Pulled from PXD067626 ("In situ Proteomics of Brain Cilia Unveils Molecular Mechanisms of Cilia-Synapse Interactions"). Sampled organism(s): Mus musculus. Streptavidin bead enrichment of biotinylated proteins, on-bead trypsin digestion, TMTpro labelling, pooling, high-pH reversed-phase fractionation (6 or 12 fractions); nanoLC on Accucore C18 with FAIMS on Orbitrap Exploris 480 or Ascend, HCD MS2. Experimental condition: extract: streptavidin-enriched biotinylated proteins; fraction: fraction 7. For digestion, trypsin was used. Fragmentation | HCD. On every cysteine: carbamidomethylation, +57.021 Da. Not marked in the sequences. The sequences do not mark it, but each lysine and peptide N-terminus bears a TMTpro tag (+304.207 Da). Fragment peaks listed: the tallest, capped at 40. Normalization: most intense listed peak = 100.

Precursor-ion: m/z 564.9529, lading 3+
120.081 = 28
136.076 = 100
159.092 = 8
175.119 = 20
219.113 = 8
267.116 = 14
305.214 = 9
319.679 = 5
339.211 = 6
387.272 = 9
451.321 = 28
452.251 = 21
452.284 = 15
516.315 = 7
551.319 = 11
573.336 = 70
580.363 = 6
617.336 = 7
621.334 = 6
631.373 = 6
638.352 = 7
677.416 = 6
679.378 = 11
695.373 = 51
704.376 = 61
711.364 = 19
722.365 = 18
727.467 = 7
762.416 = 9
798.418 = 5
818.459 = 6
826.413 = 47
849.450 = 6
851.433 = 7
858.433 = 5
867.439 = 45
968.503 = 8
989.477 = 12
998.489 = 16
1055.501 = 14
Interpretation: M[+15.9949]VSGMYMGELVR (0.99)
Mods: oxidation on M1
Calculated monoisotopic mass: 1691.8370 Da
Error: -0.1 ppm
Intensity explained: 70%
Source protein: Hexokinase-1 (Hk1, P17710)
Position in protein: 352-363
Organism: Mus musculus
Neutral mass: 1691.837 Da
Ion assignments: 175.12 -> y1, 387.27 -> y3, 516.32 -> y4, 573.34 -> y5, 704.38 -> y6, 867.44 -> y7, 998.49 -> y8, 1055.50 -> y9, 452.25 -> b1, 551.32 -> b2, 638.35 -> b3, 695.37 -> b4, 826.41 -> b5, 989.48 -> b6, 631.37 -> b4-CH4SO, 762.42 -> b5-CH4SO, 798.42 -> a5, 136.08 -> imm. Y, 305.21 -> whole tag